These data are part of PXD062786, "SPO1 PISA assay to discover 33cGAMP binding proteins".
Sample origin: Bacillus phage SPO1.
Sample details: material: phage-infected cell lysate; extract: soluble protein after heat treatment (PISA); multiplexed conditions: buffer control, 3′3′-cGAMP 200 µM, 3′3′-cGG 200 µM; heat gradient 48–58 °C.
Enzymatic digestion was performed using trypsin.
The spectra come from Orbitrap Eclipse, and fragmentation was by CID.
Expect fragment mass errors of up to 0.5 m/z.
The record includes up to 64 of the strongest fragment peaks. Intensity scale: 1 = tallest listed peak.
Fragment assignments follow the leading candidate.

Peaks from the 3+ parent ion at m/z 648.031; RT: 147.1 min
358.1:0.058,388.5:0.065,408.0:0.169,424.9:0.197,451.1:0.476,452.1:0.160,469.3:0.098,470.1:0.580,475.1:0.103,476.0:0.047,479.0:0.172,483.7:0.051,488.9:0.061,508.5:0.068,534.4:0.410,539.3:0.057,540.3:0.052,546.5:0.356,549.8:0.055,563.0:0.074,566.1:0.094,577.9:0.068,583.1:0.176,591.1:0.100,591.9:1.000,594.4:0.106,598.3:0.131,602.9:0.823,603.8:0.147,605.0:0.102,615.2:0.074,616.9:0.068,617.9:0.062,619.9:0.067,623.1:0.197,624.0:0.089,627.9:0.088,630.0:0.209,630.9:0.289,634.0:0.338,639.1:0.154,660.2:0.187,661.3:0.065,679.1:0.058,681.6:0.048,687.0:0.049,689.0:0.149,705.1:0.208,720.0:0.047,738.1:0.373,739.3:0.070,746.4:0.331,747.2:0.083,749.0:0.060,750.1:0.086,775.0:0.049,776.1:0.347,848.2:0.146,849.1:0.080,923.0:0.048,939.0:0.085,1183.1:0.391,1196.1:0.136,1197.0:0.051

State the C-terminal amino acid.
K, that is, lysine.

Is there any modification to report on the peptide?
Yes. To be listed: a TMTpro tag on the N-terminus, oxidation on M2 and a TMTpro tag on K12.

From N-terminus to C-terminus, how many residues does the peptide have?
12 amino acid residues.

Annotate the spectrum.
y1 +K(+304.21) 451.1
y2 +D 566.1
y3 +G 623.1
y4 +D 738.1
y6^2+ +DI 483.7
b5 848.2
b6^2+ +Q 488.9
b7^2+ +D 546.5
b8^2+ +I 602.9
b11^2+ +DGD 746.4
b9^2+ or b3-H2O 660.2
b10^2+ or y10^2+ 689.0
y1 iso1 452.1
y3 iso1 624.0
y4 iso1 739.3
b5 iso1 849.1

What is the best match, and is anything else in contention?
(+304.21)-LM(+15.99)LAVQDIDGDK(+304.21) 0.99